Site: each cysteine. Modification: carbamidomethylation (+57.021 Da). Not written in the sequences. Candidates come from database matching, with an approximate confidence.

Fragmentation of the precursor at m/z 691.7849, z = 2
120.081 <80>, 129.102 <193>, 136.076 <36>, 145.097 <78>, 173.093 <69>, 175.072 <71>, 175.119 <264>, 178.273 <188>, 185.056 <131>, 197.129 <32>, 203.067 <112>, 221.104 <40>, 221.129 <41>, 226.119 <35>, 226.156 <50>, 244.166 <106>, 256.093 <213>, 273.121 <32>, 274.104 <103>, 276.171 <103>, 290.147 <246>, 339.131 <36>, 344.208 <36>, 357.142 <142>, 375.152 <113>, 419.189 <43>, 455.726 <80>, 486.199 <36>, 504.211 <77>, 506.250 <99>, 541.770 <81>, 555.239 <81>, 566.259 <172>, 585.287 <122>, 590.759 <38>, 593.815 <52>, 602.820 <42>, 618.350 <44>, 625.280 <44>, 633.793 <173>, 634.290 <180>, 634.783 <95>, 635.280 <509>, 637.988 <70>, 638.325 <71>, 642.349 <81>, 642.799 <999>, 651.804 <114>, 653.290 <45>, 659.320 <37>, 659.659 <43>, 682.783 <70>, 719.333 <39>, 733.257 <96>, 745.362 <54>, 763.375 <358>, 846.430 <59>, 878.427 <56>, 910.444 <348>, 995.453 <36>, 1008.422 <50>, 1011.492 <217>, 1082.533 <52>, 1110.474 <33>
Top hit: not identified
Neutral mass: 1381.555 Da

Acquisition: Organisms in this study: Saccharomyces cerevisiae and Homo sapiens. The instrument used was Orbitrap Fusion Lumos.